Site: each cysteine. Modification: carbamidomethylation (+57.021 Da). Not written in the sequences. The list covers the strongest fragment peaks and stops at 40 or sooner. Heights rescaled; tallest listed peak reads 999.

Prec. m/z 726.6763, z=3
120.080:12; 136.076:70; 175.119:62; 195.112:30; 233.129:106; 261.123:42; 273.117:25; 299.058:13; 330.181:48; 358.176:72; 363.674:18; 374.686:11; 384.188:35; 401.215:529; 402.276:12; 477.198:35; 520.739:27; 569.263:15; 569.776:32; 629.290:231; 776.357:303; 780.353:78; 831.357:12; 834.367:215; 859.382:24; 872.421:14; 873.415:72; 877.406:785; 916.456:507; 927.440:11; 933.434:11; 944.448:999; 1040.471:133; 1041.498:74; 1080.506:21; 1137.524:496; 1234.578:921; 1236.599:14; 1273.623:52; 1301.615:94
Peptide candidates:
1. IERDDFPAPPYPYTDPER | 0.99
Modified residues: none; Elemental formula: C99H140N24O32; Calculated mass: 2177.0065 Da; Precursor mass error: +0.2 ppm; Share of listed intensity explained: 93%; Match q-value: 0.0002; Order not shown by the fragments: I1-D5, Y13-D15, P16-E17
Labelled peaks: 120.08 = imm(F); 136.08 = imm(Y); 175.12 = y1; 195.11 = internal-PP; 233.13 = internal-PY-CO; 261.12 = internal-PY; 358.18 = internal-PPY; 384.19 = y3-NH3; 401.22 = y3; 477.20 = internal-PYTD; 520.74 = y8 2+; 569.26 = y9 2+; 569.78 = b10 2+; 629.29 = b5; 776.36 = b6; 780.35 = y6; 873.42 = b7; 877.41 = y7; 916.46 = a8; 944.45 = b8; 1040.47 = y8; 1041.50 = b9; 1137.52 = y9; 1234.58 = y10; 1273.62 = a11; 1301.62 = b11

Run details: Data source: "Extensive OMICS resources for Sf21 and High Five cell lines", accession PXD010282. Organisms in this study: Spodoptera frugiperda and Trichoplusia ni. Experimental condition: strain: High Five; material: cells; extract: tryptic peptides, high pH reversed-phase prefractionated; method: MaxQuant Andromeda peak list, HCD FTMS. Proteins were subjected to digestion with trypsin. Fragments with a clear isotope pattern were recalculated as singly charged ions.